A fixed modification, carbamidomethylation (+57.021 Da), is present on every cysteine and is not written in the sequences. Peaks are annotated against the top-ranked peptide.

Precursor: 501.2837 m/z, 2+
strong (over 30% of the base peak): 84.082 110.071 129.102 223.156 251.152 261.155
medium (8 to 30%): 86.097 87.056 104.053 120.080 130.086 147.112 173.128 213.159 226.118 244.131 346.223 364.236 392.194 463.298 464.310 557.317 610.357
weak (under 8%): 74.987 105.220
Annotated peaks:
mz,ion
147.112,y1
261.155,y2
392.194,y3
251.152,b2
364.236,b3
463.298,b4
129.102,y1-H2O
130.086,y1-NH3
244.131,y2-NH3
346.223,b3-H2O
223.156,a2
213.159,internal IV
84.082,imm(K-NH3)
86.097,imm(L/I)
87.056,imm(N)
104.053,imm(M)
110.071,imm(H)
120.080,imm(F)
Best match: HLIVFMNK
Certainty: 0.99
Modified residues: none; Chemical formula: C47H76N12O10S; Theoretical neutral mass: 1000.5528 Da; Error: +0.0 ppm; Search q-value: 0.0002; Source protein: Elongation factor Tu (tuf, Q04N79); Protein's organism: Streptococcus pneumoniae; Order not shown by the fragments: H1-L2

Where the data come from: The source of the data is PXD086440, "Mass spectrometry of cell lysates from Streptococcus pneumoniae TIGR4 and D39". Species listed for the study: Streptococcus pneumoniae TIGR4 and Streptococcus pneumoniae D39. Recorded for this sample: strain: D39; genotype: wild type; material: cell lysate; extract: size-exclusion fractions 4-5, >10 kDa, SDS-PAGE band. The enzyme used for digestion was trypsin. Spectra were acquired on Q Exactive HF.